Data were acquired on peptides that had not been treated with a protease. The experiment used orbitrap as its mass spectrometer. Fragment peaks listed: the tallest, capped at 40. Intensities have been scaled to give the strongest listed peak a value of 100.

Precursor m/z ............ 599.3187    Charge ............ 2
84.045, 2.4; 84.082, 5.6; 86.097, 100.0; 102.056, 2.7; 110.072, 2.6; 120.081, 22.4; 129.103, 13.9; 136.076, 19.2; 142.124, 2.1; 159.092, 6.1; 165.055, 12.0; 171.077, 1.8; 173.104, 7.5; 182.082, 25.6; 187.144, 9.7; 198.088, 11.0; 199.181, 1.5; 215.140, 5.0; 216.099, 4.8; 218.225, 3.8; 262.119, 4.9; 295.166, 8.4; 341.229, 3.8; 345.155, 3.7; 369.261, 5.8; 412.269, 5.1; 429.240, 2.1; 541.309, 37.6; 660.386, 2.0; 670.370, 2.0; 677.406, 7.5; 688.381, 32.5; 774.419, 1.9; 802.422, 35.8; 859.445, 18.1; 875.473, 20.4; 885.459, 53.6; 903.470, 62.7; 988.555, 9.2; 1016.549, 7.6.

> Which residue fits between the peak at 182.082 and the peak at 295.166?
Taking the difference yields 113.084, in agreement with leucine or isoleucine (L/I), residue mass 113.084.

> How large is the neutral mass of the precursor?
1196.623 Da; that is (m/z − 1.00728) times 2.

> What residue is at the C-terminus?
The residue is tyrosine (Y).

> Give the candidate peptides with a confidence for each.
* RIAAEFNTLY | 0.99

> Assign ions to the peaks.
182.082,y1
295.166,y2
341.229,b3
412.269,b4
541.309,b5
688.381,b6
802.422,b7
903.470,b8
1016.549,b9
670.370,b6-H2O
885.459,b8-H2O
660.386,a6
875.473,a8
988.555,a9
187.144,internal-TL-CO
198.088,internal-NT-H2O
215.140,internal-TL
216.099,internal-NT
262.119,internal-FN
84.045,imm E-H2O
86.097,imm L/I
102.056,imm E
120.081,imm F
136.076,imm Y

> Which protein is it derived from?
Prostaglandin G/H synthase 2 (PTGS2, P35354), residues 362 to 371.